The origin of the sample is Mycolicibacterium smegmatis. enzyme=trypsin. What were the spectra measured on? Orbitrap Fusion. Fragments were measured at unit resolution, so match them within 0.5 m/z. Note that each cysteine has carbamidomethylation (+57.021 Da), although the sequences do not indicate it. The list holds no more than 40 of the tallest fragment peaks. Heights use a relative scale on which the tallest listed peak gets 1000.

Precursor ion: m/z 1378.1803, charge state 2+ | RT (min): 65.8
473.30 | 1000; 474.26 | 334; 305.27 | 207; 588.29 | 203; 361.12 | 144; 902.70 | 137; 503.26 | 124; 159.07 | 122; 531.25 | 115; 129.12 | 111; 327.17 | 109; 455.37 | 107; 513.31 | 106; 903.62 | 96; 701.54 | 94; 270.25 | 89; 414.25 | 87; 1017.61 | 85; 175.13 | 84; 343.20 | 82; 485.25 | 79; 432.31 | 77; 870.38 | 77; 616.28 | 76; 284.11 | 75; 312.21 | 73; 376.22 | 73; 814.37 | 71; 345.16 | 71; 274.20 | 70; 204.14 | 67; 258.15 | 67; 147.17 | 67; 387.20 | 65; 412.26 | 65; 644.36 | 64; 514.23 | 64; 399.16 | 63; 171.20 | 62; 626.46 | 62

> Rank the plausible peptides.
VASSWINGASVETSGETHQIIDPATGK, 99%

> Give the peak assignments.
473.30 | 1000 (y5); 474.26 | 334 (y5 isotope); 305.27 | 207 (y3); 588.29 | 203 (y6); 361.12 | 144 (unassigned); 902.70 | 137 (unassigned); 503.26 | 124 (a5); 159.07 | 122 (imm. W); 531.25 | 115 (b5); 129.12 | 111 (y1-H2O); 327.17 | 109 (b4-H2O); 455.37 | 107 (y5-H2O); 513.31 | 106 (b5-H2O); 903.62 | 96 (unassigned); 701.54 | 94 (y7); 270.25 | 89 (unassigned); 414.25 | 87 (unassigned); 1017.61 | 85 (unassigned); 175.13 | 84 (unassigned); 343.20 | 82 (unassigned); 485.25 | 79 (unassigned); 432.31 | 77 (unassigned); 870.38 | 77 (unassigned); 616.28 | 76 (a6); 284.11 | 75 (unassigned); 312.21 | 73 (unassigned); 376.22 | 73 (y4); 814.37 | 71 (y8); 345.16 | 71 (b4); 274.20 | 70 (unassigned); 204.14 | 67 (y2); 258.15 | 67 (b3); 147.17 | 67 (y1); 387.20 | 65 (unassigned); 412.26 | 65 (unassigned); 644.36 | 64 (b6); 514.23 | 64 (unassigned); 399.16 | 63 (unassigned); 171.20 | 62 (b2); 626.46 | 62 (b6-H2O)

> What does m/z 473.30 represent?
m/z 473.30 corresponds to y5, i.e. the last 5 residues (PATGK), charge 1+.

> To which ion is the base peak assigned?
The peak at m/z 473.30 comes from y5, that is, the last 5 residues (PATGK), charge 1+.

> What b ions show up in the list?
b2, b3, b4, b5 and b6.

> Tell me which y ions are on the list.
y1, y2, y3, y4, y5, y6, y7 and y8.